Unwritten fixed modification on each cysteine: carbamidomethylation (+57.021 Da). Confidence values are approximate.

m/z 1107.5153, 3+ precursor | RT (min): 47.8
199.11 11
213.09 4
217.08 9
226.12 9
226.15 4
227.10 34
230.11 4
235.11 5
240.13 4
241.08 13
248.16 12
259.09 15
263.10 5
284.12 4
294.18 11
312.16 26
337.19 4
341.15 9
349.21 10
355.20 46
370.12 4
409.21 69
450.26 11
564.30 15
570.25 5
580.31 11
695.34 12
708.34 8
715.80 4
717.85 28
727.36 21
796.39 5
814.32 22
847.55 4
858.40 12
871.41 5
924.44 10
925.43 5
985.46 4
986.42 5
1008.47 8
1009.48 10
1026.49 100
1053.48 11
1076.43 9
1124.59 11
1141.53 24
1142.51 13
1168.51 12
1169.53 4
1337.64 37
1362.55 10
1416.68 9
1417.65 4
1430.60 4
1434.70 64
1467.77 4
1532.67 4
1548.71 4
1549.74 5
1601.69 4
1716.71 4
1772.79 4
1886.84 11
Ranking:
1. GLPEKPQDTQEDFDTANPPVDPAMYNTTTK: 90%
Modified residues: none
Intensity explained: 76%
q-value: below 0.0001
Protein match: Microtubule-associated protein (LMXM_05_0380, E9AKE4)
Position in protein: 32-61
Neutral mass: 3319.524 Da
Order taken from the database: G1-A16, P19-V20, P22-A23, T29-K30
Identified fragments: 1026.49 is y9, 409.21 is PPVD internal, 1434.70 is y13, 355.20 is PEK internal, 1337.64 is y12, 227.10 is PE internal, 717.85 is y13(2+), 312.16 is PVD internal, 1141.53 is y10, 727.36 is y6, 564.30 is y5, 695.34 is PEKPQD internal, 858.40 is y7, 248.16 is y2, 1886.84 is b17, 580.31 is PEKPQ internal, 450.26 is y4, 294.18 is PPV internal, 199.11 is PE-CO internal, 349.21 is y3, 1009.48 is y9-H2O isotope, 341.15 is PQD internal, 217.08 is DT internal, 226.12 is PQ internal, 1416.68 is y13-H2O, 1008.47 is y9-H2O, 263.10 is DF internal, 235.11 is DF-CO internal, 570.25 is PQDTQ internal, 230.11 is TQ internal, 1772.79 is b16, 1417.65 is y13-NH3, 226.15 is KP internal, 213.09 is DP internal, 337.19 is PEK-H2O internal, 284.12 is DPA internal

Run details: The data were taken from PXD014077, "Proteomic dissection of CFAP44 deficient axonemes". Biological source: Leishmania mexicana MHOM/GT/2001/U1103. Conditions of this sample: strain: MHOM/GT/2001/U1103 Cas9 T7; material: flagellar skeletons (axonemes) of promastigotes; genotype: parental (Cas9 T7); extract: detergent- and salt-insoluble flagellar skeleton fraction. Cleaved with trypsin. Fragmentation was carried out by HCD, with Q Exactive as the instrument.